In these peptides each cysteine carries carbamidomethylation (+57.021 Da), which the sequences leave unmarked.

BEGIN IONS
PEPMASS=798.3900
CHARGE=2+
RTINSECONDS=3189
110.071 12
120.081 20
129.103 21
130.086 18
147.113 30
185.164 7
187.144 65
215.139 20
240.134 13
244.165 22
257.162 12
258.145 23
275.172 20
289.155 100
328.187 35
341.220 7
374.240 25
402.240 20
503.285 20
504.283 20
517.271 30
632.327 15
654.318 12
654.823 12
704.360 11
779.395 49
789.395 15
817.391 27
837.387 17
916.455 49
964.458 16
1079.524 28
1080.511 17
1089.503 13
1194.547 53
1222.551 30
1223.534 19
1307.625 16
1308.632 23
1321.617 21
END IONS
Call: (+42.01)-FVLDYHFEEVQK (secure, 99%)
Mods: acetylation on the N-terminus
Protein match: Copine-2 (CPNE2, Q96FN4)
Protein positions: 79-90
Species: Homo sapiens
Observed mass: 1594.765 Da
Stretches of unproven order: F1-V2
Annotated peaks: [(147.113, "y1 +K"), (275.172, "y2 +Q"), (374.240, "y3 +V"), (503.285, "y4 +E"), (632.327, "y5 +E"), (779.395, "y6 +F"), (916.455, "y7 +H"), (1079.524, "y8 +Y"), (1194.547, "y9 +D"), (1307.625, "y10 +L"), (654.318, "y10++"), (289.155, "b2 +(+42.01)-FV"), (402.240, "b3 +L"), (517.271, "b4 +D"), (817.391, "b6 +YH"), (964.458, "b7 +F"), (1222.551, "b9 +EE"), (1321.617, "b10 +V"), (129.103, "y1-H2O"), (130.086, "y1-NH3"), (257.162, "y2-H2O"), (258.145, "y2-NH3"), (789.395, "p-H2O++"), (328.187, "VLD internal"), (110.071, "immonium H"), (120.081, "immonium F"), (654.823, "y10++ isotope"), (1308.632, "y10 isotope")]

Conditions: The sample is from Homo sapiens. For digestion, trypsin was used. Fragmentation | HCD.